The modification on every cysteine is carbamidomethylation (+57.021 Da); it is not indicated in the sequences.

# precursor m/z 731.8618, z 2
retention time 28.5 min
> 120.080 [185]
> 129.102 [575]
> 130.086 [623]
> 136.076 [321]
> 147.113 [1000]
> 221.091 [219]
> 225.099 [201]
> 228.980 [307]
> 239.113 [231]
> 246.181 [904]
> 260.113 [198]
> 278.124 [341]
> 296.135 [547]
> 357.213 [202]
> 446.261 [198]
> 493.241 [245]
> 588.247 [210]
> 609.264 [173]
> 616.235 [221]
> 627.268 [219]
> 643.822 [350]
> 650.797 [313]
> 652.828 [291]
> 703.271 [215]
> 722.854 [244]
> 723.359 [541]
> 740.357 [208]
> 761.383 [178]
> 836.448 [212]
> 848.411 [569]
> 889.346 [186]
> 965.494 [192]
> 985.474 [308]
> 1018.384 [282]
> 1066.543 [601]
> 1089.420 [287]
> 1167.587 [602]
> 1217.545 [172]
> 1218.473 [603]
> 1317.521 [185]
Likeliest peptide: ASHTTEISFNEVK
Certainty: 99%
PTMs: none; Share of listed intensity explained: 62%; Cleavages seen: 8 of 12; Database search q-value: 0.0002; Order not shown by the fragments: A1-S2, S8-E11
Interpreted peaks:
120.080,imm(F)
129.102,y1-H2O
130.086,y1-NH3
147.113,y1
225.099,int(SH)
239.113,int(HT)
246.181,y2
278.124,b3-H2O
296.135,b3
357.213,y3-H2O
627.268,b6
643.822,y11-H2O 2+
652.828,y11 2+
722.854,parent-H2O 2+
723.359,y6
740.357,b7
836.448,y7
965.494,y8
1066.543,y9
1167.587,y10
1217.545,b11

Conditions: Enzyme used for proteolysis: trypsin. Recorded with HCD fragmentation (instrument: Orbitrap Exploris 480).